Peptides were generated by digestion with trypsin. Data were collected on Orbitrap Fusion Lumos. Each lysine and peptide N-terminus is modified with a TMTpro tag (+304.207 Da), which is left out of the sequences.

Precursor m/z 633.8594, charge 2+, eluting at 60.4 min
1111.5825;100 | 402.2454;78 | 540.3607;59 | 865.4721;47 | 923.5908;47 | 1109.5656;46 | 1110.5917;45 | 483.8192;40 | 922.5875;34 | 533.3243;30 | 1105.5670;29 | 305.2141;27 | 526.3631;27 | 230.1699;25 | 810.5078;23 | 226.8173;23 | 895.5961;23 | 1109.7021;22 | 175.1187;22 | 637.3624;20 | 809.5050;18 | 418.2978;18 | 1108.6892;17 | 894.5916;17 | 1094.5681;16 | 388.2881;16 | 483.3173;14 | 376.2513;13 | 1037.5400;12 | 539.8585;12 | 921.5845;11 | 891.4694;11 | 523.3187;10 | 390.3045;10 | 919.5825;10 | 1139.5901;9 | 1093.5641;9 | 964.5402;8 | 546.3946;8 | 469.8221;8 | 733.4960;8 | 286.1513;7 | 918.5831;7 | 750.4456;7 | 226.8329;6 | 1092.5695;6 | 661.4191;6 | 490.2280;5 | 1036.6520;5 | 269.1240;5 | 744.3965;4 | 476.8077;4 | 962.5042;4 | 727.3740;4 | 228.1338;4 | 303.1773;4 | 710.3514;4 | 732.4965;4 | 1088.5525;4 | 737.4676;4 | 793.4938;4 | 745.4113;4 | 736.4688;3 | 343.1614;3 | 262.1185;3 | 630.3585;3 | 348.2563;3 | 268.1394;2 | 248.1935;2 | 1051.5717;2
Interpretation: AFNLDVQR [confident]
Theoretical neutral mass: 1265.7053 Da
Precursor mass error: -0.8 ppm
Bonds covered: 7 of 7
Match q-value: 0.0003
Precursor neutral mass: 1265.704 Da
Residues the ladder does not order: none
Ions assigned:
ion	m/z
y1	175.1187
y2-17	286.1513
y2	303.1773
intact tag	305.2141
internal NLD	343.1614
a1	348.2563
b1	376.2513
y3	402.2454
internal FNLD	490.2280
b2	523.3187
y5	630.3585
b3	637.3624
y6-17	727.3740
y6	744.3965
b4	750.4456
b5	865.4721
y7	891.4694
b6	964.5402